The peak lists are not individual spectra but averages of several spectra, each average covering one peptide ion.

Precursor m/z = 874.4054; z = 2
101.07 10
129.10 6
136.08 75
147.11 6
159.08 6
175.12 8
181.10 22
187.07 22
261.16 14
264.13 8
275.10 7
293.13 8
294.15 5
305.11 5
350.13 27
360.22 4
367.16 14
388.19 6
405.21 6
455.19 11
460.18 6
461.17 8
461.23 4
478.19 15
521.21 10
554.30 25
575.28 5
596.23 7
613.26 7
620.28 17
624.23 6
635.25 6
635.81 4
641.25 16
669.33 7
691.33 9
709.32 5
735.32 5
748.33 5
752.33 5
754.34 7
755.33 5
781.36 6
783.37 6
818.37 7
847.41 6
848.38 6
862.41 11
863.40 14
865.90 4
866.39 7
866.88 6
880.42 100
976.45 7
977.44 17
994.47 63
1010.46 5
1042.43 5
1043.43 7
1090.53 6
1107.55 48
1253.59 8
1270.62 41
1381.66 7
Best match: GEYQYLNPNDH(cam)VNK
P(correct): 0.99
Molecular formula: C76H110N22O26 | Monoisotopic mass: 1746.7962 Da | Matched intensity: 81% | Bond coverage: 12 of 13
Peaks accounted for: imm. Q at 101.07 | y1-H2O at 129.10 | imm. Y at 136.08 | y1 at 147.11 | a2 at 159.08 | b2 at 187.07 | y2 at 261.16 | int. H(cam)V at 294.15 | b3 at 350.13 | y3 at 360.22 | int. QYL at 405.21 | int. YQY at 455.19 | b4-H2O at 460.18 | b4-NH3 at 461.17 | b4 at 478.19 | int. PNDH(cam) at 521.21 | y4 at 554.30 | a5 at 613.26 | int. PNDH(cam)V at 620.28 | b5-NH3 at 624.23 | y10++ at 635.81 | b5 at 641.25 | y5 at 669.33 | y11-NH3++ at 691.33 | b12-H2O++ at 735.32 | b6 at 754.34 | b6 13C at 755.33 | y12++ at 781.36 | y6 at 783.37 | y7-H2O at 862.41 | y7-NH3 at 863.40 | p-NH3++ at 865.90 | p-NH3++ 13C at 866.39 | y7 at 880.42 | y8-H2O at 976.45 | y8-NH3 at 977.44 | y8 at 994.47 | y9-NH3 at 1090.53 | y9 at 1107.55 | y10-NH3 at 1253.59 | y10 at 1270.62 | y11-NH3 at 1381.66

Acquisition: The sample comes from Escherichia coli. Fragmentation mode: HCD.